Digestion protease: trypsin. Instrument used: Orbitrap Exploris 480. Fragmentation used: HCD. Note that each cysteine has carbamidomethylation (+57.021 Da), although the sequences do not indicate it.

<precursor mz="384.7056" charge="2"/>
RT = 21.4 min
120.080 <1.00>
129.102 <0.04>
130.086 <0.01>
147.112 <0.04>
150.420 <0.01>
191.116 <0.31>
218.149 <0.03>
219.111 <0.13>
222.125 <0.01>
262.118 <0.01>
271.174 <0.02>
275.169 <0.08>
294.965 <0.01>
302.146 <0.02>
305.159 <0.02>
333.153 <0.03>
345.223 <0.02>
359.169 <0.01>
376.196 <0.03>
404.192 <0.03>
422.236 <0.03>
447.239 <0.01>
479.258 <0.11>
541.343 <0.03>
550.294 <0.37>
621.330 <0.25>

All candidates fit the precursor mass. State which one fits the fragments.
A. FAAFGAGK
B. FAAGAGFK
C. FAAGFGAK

Option C. The b and y ion matches total 6 for A, 6 for B and 8 for C.

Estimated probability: 99%
Marked peaks:
* 147.112 = y1
* 218.149 = y2
* 275.169 = y3
* 422.236 = y4
* 479.258 = y5
* 550.294 = y6
* 621.330 = y7
* 219.111 = b2
* 129.102 = y1-H2O
* 130.086 = y1-NH3
* 191.116 = a2
* 262.118 = internal-GFG
* 333.153 = internal-AGFG
* 120.080 = imm F